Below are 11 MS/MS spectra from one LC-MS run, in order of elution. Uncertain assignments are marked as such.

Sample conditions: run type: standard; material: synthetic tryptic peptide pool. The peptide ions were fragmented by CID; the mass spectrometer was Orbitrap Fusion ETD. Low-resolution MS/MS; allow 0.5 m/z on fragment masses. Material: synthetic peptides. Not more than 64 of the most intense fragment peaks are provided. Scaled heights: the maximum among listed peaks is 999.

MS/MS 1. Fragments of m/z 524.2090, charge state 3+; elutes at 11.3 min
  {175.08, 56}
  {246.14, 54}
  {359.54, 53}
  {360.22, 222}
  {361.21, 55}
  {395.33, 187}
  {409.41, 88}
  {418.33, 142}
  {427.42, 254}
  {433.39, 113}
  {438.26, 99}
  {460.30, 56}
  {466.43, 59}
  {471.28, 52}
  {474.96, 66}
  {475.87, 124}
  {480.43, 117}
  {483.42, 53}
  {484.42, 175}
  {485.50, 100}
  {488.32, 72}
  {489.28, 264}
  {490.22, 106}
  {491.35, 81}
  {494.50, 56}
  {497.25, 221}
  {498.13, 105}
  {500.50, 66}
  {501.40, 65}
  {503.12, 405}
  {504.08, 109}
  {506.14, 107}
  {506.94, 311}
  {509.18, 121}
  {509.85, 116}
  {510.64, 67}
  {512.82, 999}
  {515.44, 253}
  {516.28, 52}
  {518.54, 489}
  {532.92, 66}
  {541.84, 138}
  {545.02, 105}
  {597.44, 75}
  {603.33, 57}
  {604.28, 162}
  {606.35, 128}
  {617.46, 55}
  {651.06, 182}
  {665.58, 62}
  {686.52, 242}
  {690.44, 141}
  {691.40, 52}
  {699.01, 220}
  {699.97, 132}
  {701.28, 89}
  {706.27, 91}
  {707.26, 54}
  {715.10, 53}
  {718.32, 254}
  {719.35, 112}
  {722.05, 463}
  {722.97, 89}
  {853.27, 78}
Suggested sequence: SSYHC[+57.0215]AM[+15.9949]NN[+0.9840]ENAR
Assignment confidence: 70%
Next best: SSYHC[+57.0215]AM[+15.9949]N[+0.9840]NENAR, 25%
Identified fragments under the best match: 246.14 -> y2, 360.22 -> y3, 489.28 -> y4, 604.28 -> y5, 718.32 -> y6, 433.39 -> y7(2+), 706.27 -> b6, 853.27 -> b7, 427.42 -> b7(2+), 484.42 -> b8(2+), 541.84 -> b9(2+), 606.35 -> b10(2+), 471.28 -> y4-H2O, 418.33 -> b7-H2O(2+), 699.01 -> y11(2+) or b12(2+), 518.54 -> prec-H2O(3+), 361.21 -> y3+i, 490.22 -> y4+i, 707.26 -> b6+i, 719.35 -> y6+i

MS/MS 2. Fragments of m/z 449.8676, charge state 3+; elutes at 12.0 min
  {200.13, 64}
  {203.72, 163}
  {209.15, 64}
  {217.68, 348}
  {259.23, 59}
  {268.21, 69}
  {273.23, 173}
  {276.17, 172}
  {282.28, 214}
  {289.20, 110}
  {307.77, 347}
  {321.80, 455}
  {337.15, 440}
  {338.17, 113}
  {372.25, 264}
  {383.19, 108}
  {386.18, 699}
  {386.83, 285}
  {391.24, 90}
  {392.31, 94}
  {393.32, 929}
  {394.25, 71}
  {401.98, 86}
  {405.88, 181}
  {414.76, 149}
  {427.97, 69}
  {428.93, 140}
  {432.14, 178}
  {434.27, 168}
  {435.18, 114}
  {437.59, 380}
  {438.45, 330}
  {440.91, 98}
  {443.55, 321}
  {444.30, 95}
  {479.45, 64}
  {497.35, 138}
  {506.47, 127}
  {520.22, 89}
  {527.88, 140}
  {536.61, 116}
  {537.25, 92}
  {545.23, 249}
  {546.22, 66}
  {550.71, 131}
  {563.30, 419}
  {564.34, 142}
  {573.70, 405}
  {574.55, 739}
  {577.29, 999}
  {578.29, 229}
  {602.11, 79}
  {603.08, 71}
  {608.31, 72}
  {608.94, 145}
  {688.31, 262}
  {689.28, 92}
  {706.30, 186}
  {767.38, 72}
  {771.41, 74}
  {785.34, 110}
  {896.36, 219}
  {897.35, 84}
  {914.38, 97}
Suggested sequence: AHGAPEPE[-18.0106]GEDEK
Assignment confidence: 70%
Next best: AHGAPE[-18.0106]PEGEDEK, 5%
Identified fragments under the best match: 276.17 -> y2, 391.24 -> y3, 520.22 -> y4, 577.29 -> y5, 289.20 -> y5(2+), 688.31 -> y6, 785.34 -> y7, 393.32 -> y7(2+), 914.38 -> y8, 506.47 -> y9(2+), 209.15 -> b2, 337.15 -> b4, 434.27 -> b5, 217.68 -> b5(2+), 563.30 -> b6, 282.28 -> b6(2+), 771.41 -> b8, 386.18 -> b8(2+), 414.76 -> b9(2+), 479.45 -> b10(2+), 259.23 -> y2-NH3, 767.38 -> y7-H2O, 497.35 -> y9-H2O(2+), 545.23 -> b6-H2O, 273.23 -> b6-H2O(2+), 321.80 -> b7-H2O(2+), 405.88 -> b9-H2O(2+), 527.88 -> b11-H2O(2+), 546.22 -> b6-H2O+i, 564.34 -> b6+i, 578.29 -> y5+i, 689.28 -> y6+i

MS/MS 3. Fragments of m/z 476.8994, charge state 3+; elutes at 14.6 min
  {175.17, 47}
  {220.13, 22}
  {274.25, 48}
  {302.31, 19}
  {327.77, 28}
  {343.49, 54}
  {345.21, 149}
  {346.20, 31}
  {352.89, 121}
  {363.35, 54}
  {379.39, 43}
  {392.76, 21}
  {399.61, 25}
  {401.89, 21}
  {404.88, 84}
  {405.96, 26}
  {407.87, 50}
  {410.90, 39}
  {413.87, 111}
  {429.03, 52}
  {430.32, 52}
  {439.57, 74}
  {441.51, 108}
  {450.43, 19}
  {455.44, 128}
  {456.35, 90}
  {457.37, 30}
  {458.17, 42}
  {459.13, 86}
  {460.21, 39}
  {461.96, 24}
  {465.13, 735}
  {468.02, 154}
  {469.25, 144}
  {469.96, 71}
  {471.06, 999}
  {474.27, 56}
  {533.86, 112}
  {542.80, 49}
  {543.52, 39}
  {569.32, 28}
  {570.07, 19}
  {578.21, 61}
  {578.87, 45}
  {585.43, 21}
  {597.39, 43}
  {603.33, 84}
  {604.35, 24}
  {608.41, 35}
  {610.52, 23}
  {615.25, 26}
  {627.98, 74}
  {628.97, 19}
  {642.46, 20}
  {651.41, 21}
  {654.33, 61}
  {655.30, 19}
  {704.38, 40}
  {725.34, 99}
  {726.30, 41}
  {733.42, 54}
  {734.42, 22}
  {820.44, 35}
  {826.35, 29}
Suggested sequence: EAE[-18.0106]REGATEEAVR
Assignment confidence: 35%
Next best: EAERE[-18.0106]GATEEAVR, 30%; E[-18.0106]AEREGATEEAVR, 20%
Identified fragments under the best match: 175.17 -> y1, 274.25 -> y2, 345.21 -> y3, 474.27 -> y4, 603.33 -> y5, 704.38 -> y6, 352.89 -> y6(2+), 597.39 -> b5, 654.33 -> b6, 327.77 -> b6(2+), 725.34 -> b7, 826.35 -> b8, 413.87 -> b8(2+), 542.80 -> b10(2+), 578.21 -> b11(2+), 533.86 -> b10-H2O(2+), 471.06 -> prec-H2O(3+), 604.35 -> y5+i, 655.30 -> b6+i, 726.30 -> b7+i

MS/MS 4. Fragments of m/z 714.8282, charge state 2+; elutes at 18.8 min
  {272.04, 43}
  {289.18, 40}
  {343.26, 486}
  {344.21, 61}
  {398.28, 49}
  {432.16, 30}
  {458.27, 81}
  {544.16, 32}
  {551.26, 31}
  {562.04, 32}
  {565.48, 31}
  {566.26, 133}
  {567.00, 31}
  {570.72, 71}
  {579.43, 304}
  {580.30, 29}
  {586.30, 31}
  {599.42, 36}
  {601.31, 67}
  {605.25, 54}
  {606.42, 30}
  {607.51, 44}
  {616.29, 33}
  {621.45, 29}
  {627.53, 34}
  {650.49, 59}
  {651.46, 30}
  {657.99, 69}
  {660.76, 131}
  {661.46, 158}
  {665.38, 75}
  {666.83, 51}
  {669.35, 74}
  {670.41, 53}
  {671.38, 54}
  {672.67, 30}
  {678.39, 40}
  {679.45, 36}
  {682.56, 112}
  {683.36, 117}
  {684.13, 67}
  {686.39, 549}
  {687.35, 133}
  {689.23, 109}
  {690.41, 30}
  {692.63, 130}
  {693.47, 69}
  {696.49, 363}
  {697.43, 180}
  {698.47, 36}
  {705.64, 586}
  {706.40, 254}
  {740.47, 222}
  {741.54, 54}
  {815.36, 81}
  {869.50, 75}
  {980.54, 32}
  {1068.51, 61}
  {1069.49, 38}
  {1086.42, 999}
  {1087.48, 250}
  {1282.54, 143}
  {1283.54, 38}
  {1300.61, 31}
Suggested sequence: unknown

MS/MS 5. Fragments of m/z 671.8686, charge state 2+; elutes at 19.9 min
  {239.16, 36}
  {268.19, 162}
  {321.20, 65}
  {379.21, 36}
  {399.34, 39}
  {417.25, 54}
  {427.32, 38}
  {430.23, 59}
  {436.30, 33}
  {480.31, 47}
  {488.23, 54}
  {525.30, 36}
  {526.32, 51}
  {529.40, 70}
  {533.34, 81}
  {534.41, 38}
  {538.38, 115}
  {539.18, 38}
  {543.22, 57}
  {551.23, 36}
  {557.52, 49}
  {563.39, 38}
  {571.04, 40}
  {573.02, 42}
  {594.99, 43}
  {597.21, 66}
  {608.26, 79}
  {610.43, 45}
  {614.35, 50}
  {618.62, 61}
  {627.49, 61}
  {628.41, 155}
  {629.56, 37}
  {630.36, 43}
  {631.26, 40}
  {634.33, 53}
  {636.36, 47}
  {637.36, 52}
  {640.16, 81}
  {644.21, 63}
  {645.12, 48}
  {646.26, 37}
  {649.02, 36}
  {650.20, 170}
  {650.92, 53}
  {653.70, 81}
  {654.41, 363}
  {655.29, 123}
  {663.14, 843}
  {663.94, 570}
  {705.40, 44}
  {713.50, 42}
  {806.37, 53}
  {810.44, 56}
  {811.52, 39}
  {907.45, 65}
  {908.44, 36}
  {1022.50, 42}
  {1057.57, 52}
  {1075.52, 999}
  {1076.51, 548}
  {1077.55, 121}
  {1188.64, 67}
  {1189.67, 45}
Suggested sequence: [+26.0157]-KLPATTATPDSSK
Assignment confidence: 85%
Theoretical neutral mass: 1341.7140 Da | Precursor mass error: +6.4 ppm | Bond coverage: 7 of 12 | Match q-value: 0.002
Identified fragments: 321.20 -> y3, 533.34 -> y5, 634.33 -> y6, 705.40 -> y7, 806.37 -> y8, 1075.52 -> y11, 538.38 -> y11(2+), 1188.64 -> y12, 268.19 -> b2, 810.44 -> b8, 1022.50 -> b10, 1057.57 -> y11-H2O, 610.43 -> a6, 663.14 -> prec-H2O(2+), 534.41 -> y5+i, 1076.51 -> y11+i, 1189.67 -> y12+i

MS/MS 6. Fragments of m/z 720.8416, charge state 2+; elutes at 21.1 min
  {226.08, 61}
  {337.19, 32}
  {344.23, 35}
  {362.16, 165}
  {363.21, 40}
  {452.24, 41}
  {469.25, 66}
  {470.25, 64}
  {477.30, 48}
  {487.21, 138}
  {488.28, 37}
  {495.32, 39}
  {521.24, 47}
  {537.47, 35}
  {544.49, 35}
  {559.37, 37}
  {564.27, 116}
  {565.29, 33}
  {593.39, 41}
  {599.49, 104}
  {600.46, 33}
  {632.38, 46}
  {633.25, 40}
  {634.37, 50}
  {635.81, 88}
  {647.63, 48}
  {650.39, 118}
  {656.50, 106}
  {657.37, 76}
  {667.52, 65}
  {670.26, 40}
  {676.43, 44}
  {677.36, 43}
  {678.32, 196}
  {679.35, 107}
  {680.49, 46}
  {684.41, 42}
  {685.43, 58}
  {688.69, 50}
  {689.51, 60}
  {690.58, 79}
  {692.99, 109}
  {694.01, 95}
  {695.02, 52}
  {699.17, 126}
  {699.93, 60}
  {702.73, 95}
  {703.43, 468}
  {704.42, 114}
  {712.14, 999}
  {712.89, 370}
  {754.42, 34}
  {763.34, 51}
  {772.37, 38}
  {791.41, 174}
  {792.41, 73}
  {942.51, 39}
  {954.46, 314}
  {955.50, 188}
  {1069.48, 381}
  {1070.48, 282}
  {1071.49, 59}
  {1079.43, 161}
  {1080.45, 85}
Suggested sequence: [+42.0106]-SNKDYLNSDGSAK
Assignment confidence: 85%
Theoretical neutral mass: 1439.6529 Da | Precursor mass error: +11.0 ppm | Bond coverage: 9 of 12 | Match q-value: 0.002
Identified fragments: 362.16 -> y4, 477.30 -> y5, 564.27 -> y6, 678.32 -> y7, 791.41 -> y8, 954.46 -> y9, 1069.48 -> y10, 599.49 -> y11(2+), 656.50 -> y12(2+), 487.21 -> b4, 650.39 -> b5, 763.34 -> b6, 1079.43 -> b9, 226.08 -> b2-H2O, 469.25 -> b4-H2O, 632.38 -> b5-H2O, 712.14 -> prec-H2O(2+), 363.21 -> y4+i, 488.28 -> b4+i, 565.29 -> y6+i, 679.35 -> y7+i, 792.41 -> y8+i, 955.50 -> y9+i, 1070.48 -> y10+i, 1080.45 -> b9+i

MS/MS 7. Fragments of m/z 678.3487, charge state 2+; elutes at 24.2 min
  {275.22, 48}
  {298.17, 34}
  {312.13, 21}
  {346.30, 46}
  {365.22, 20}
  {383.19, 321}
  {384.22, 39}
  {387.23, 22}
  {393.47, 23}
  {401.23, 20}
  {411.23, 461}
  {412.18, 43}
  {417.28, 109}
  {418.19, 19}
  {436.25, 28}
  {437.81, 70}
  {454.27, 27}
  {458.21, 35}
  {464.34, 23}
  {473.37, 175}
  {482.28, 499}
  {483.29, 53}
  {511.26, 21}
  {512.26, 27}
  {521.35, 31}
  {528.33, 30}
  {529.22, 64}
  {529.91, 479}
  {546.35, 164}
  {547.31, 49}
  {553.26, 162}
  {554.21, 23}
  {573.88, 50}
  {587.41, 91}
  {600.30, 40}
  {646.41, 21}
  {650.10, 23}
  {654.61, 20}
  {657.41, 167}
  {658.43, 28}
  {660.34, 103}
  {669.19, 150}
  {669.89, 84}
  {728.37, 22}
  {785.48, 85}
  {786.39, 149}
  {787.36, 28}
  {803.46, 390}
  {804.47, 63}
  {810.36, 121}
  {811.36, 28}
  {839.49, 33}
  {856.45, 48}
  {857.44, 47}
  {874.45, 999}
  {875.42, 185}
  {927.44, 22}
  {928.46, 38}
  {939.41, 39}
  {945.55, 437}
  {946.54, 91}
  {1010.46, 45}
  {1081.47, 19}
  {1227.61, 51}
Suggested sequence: E[-18.0106]ADLAAQEEAAKK
Assignment confidence: 75%
Next best: EAD[-18.0106]LAAQEEAAKK, 10%
Identified fragments under the best match: 275.22 -> y2, 346.30 -> y3, 417.28 -> y4, 546.35 -> y5, 803.46 -> y7, 874.45 -> y8, 437.81 -> y8(2+), 945.55 -> y9, 473.37 -> y9(2+), 529.91 -> y10(2+), 587.41 -> y11(2+), 298.17 -> b3, 411.23 -> b4, 482.28 -> b5, 553.26 -> b6, 810.36 -> b8, 939.41 -> b9, 1010.46 -> b10, 1081.47 -> b11, 528.33 -> y5-H2O, 657.41 -> y6-H2O, 785.48 -> y7-H2O, 786.39 -> y7-NH3, 856.45 -> y8-H2O, 927.44 -> y9-H2O, 928.46 -> y9-NH3, 1227.61 -> y12-NH3, 383.19 -> a4, 454.27 -> a5, 669.19 -> prec-H2O(2+), 412.18 -> b4+i, 418.19 -> y4+i, 483.29 -> b5+i, 547.31 -> y5+i, 554.21 -> b6+i, 787.36 -> y7-NH3+i, 804.47 -> y7+i, 811.36 -> b8+i, 875.42 -> y8+i, 946.54 -> y9+i

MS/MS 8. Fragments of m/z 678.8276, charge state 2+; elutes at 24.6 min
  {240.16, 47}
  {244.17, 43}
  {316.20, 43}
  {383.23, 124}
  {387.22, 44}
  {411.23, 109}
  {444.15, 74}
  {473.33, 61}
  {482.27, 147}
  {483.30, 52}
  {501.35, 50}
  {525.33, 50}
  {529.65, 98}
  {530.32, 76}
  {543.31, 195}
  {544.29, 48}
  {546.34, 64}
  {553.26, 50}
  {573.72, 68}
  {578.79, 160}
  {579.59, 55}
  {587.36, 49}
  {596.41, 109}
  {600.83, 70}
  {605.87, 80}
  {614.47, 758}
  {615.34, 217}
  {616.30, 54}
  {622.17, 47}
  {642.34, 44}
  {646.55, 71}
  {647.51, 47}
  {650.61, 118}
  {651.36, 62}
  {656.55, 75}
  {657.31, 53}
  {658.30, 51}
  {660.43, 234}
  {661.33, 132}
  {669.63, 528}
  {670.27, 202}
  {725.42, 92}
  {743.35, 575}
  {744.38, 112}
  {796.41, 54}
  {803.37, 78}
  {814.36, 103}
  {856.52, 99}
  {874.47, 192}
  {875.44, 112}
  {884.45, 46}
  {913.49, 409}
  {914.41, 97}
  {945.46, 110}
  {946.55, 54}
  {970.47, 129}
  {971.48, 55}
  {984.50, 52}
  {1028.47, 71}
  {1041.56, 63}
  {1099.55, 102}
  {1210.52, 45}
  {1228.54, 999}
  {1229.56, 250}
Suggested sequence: AEDGAGLEAREE[-18.0106]K
Assignment confidence: 70%
Next best: AEDGAGLEARE[-18.0106]EK, 15%
Identified fragments under the best match: 387.22 -> y3, 543.31 -> y4, 614.47 -> y5, 743.35 -> y6, 856.52 -> y7, 913.49 -> y8, 984.50 -> y9, 1041.56 -> y10, 578.79 -> y11(2+), 316.20 -> b3, 444.15 -> b5, 501.35 -> b6, 814.36 -> b9, 970.47 -> b10, 1099.55 -> b11, 1210.52 -> b12, 240.16 -> y2-H2O, 525.33 -> y4-H2O, 796.41 -> b9-H2O, 596.41 -> y5-H2O or b7-H2O, 725.42 -> y6-H2O or b8-H2O, 669.63 -> prec-H2O(2+), 544.29 -> y4+i, 615.34 -> y5+i, 744.38 -> y6+i, 914.41 -> y8+i, 971.48 -> b10+i

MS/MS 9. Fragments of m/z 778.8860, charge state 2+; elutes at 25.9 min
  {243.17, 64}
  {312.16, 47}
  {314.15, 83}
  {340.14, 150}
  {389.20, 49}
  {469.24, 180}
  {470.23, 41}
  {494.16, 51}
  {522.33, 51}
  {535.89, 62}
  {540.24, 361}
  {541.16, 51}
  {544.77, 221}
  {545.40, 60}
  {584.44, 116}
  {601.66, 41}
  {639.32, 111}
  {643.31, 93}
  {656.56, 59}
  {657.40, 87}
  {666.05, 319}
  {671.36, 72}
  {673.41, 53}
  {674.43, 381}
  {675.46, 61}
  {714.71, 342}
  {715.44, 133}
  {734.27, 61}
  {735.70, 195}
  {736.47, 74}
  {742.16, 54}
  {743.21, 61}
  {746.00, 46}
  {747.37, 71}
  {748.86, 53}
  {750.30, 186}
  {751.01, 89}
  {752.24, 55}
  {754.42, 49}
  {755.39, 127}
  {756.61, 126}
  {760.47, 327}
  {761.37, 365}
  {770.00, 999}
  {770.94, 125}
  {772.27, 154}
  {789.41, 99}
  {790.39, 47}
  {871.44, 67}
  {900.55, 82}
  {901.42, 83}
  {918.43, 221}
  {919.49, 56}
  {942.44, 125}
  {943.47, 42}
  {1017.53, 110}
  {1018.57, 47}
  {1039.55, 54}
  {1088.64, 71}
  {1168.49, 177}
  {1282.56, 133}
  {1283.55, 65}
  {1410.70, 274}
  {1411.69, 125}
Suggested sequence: ED[-18.0106]LEAVEDRENKK
Assignment confidence: 75%
Next best: E[-18.0106]DLEAVEDRENKK, 5%
Identified fragments under the best match: 389.20 -> y3, 674.43 -> y5, 789.41 -> y6, 918.43 -> y7, 1017.53 -> y8, 1088.64 -> y9, 544.77 -> y9(2+), 666.05 -> y11(2+), 714.71 -> y12(2+), 340.14 -> b3, 469.24 -> b4, 540.24 -> b5, 639.32 -> b6, 1039.55 -> b9, 1168.49 -> b10, 1282.56 -> b11, 1410.70 -> b12, 657.40 -> y5-NH3, 900.55 -> y7-H2O, 901.42 -> y7-NH3, 535.89 -> y9-H2O(2+), 522.33 -> b5-H2O, 750.30 -> b7-H2O, 312.16 -> a3, 770.00 -> prec-H2O(2+), 470.23 -> b4+i, 541.16 -> b5+i, 675.46 -> y5+i, 790.39 -> y6+i, 919.49 -> y7+i, 1018.57 -> y8+i, 1283.55 -> b11+i, 1411.69 -> b12+i

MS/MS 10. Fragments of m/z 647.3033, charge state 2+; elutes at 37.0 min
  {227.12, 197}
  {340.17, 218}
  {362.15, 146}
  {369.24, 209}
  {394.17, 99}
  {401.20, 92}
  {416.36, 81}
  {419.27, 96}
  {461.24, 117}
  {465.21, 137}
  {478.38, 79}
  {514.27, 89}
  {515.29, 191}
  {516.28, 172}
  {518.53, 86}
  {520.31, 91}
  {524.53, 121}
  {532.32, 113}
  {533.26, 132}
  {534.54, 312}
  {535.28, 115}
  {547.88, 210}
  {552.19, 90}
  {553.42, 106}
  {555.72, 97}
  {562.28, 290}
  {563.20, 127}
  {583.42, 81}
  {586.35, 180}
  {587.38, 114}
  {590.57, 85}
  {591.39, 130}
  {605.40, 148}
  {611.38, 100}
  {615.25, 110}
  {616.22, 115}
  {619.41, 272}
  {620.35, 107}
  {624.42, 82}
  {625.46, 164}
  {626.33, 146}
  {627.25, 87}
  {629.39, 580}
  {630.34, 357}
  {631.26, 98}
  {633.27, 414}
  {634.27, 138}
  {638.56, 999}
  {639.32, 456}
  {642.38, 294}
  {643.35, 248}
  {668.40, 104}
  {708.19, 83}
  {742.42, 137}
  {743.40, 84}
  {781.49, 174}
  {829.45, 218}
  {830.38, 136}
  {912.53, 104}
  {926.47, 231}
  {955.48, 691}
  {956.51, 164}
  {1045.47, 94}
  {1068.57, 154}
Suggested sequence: DMFASVGAD[-18.0106]GSVR
Assignment confidence: 55%
Next best: DMFASVGADGS[-18.0106]VR, 15%
Identified fragments under the best match: 515.29 -> y5, 586.35 -> y6, 742.42 -> y8, 829.45 -> y9, 524.53 -> y11(2+), 394.17 -> b3, 465.21 -> b4, 552.19 -> b5, 708.19 -> b7, 401.20 -> y4-NH3, 633.27 -> b6-H2O, 638.56 -> prec-H2O(2+), 634.27 -> b6-H2O+i, 743.40 -> y8+i, 830.38 -> y9+i

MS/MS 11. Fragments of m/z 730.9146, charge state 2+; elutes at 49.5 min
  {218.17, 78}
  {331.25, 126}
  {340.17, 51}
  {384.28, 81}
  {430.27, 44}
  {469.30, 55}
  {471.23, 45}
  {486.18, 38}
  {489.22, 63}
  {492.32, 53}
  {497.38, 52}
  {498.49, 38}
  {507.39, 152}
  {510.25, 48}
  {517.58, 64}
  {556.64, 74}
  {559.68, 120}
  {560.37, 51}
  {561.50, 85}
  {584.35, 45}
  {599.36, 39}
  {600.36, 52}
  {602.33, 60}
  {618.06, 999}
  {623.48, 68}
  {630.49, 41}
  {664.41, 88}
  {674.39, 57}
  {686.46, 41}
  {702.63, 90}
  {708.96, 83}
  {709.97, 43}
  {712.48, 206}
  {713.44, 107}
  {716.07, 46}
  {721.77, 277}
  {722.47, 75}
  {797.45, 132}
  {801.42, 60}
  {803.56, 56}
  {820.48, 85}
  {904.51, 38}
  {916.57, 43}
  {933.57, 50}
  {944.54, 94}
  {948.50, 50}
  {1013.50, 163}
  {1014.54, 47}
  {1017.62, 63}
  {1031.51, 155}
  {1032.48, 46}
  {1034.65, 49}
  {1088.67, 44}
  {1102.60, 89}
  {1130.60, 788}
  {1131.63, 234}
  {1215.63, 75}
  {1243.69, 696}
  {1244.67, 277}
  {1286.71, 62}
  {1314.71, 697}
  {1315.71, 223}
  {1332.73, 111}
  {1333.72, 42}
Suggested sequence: not identified